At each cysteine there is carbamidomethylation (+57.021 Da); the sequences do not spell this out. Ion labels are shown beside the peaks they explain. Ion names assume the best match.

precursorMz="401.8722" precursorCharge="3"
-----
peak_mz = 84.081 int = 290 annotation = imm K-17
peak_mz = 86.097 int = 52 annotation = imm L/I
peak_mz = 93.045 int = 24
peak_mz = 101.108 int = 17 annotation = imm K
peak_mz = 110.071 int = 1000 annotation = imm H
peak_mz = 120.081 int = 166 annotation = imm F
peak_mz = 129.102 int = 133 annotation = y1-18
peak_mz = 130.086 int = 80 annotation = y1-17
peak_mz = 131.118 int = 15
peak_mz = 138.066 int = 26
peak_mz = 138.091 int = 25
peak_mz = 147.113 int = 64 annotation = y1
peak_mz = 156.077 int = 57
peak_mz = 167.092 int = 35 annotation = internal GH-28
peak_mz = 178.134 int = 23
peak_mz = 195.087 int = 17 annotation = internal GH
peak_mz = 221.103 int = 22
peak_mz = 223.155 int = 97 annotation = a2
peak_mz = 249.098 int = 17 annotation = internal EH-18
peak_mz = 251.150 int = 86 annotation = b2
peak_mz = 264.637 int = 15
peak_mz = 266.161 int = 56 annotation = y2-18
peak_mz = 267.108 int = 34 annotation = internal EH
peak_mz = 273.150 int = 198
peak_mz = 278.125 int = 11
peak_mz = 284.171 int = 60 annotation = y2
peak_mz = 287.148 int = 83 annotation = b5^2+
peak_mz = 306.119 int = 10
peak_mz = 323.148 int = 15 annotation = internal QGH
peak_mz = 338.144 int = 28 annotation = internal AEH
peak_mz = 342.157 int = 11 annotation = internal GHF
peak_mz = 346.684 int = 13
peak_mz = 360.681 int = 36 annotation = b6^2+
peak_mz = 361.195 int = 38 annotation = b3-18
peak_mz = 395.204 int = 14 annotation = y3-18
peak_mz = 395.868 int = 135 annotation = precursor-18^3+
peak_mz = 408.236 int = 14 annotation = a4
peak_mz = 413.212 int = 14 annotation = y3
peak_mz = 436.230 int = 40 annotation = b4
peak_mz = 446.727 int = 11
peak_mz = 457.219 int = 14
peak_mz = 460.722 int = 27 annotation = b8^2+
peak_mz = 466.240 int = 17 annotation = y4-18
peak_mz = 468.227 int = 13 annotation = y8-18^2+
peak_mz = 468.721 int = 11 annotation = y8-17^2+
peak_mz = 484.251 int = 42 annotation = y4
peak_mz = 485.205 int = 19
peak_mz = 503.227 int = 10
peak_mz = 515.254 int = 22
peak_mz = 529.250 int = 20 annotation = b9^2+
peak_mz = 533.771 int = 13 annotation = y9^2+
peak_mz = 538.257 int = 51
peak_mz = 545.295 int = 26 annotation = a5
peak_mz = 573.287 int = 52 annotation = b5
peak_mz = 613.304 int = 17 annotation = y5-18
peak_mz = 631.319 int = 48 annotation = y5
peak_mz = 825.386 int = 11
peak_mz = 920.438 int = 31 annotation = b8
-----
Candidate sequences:
1. HLQGHFAEHK 0.99
Molecular formula: C54H78N18O14
Calculated mass: 1202.5945 Da
Precursor mass error: +0.2 ppm
Share of listed intensity explained: 84%

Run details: Sample details: method: data-dependent acquisition. The peptides result from digestion with trypsin. Ion dissociation was performed by HCD.